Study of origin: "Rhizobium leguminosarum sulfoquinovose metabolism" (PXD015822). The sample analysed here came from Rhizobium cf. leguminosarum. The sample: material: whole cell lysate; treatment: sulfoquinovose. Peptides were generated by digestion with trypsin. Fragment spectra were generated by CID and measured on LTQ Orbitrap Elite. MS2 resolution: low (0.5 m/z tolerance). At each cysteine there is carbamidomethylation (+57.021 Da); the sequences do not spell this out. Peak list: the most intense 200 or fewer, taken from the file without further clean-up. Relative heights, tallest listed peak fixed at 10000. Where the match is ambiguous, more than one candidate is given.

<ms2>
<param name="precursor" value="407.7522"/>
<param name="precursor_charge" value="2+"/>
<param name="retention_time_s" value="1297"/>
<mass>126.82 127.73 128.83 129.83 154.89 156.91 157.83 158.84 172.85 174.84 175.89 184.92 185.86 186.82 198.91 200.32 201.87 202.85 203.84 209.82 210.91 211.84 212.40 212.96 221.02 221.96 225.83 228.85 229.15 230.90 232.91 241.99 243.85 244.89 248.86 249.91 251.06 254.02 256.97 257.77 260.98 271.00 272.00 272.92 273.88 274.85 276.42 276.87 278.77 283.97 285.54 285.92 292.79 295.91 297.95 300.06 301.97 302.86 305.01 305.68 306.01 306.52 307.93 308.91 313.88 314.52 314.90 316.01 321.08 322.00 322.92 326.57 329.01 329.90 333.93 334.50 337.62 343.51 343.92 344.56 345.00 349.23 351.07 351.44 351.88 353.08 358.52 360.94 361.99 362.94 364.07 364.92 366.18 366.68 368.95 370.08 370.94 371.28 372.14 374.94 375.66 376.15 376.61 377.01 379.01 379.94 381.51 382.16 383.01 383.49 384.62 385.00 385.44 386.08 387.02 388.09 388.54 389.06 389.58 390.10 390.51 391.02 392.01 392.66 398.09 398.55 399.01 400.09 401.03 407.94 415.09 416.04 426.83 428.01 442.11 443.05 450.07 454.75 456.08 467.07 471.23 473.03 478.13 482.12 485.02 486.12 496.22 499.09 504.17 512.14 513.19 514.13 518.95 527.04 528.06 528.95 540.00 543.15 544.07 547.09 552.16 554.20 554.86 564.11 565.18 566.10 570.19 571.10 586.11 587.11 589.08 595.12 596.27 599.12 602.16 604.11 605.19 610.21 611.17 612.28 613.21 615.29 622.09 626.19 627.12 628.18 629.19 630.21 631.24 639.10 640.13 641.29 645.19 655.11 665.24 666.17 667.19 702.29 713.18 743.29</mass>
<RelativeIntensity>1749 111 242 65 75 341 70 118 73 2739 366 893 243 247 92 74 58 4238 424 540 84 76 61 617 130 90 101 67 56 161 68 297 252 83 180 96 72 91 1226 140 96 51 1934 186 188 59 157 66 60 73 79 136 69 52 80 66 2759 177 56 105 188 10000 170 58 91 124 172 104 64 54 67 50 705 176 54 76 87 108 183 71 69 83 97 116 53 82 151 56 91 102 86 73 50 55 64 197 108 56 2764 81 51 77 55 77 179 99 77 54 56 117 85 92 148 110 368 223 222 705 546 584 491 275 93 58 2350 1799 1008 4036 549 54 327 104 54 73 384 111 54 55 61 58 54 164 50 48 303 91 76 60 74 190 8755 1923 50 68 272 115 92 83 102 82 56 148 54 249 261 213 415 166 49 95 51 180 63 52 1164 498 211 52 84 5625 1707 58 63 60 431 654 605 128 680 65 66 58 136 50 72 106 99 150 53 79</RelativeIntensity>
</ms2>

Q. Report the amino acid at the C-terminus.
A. Arginine, i.e. R.

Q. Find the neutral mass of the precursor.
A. It comes to 813.490 Da, via (m/z − 1.00728) × 2.

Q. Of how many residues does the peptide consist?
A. The peptide is 7 residues long.

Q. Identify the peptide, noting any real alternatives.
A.
1) AMVLKPR [0.99]

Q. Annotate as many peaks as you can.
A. 272.00 y2, 400.09 y3, 513.19 y4, 256.97 y4++, 612.28 y5, 306.52 y5++, 372.14 y6++, 202.85 b2, 301.97 b3, 415.09 b4, 156.91 y1-H2O, 184.92 b2-H2O, 174.84 a2 or y1, 398.55 p-H2O++, 401.03 y3 M+1, 416.04 b4 M+1, 514.13 y4 M+1, 613.21 y5 M+1

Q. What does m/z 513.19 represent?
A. m/z 513.19, ion y4, the last 4 residues (LKPR), charge 1+.

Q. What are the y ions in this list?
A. y2, y3, y4, y5 and y6.

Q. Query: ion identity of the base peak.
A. You are looking at y5++ at m/z 306.52, which corresponds to the last 5 residues (VLKPR), charge 2+.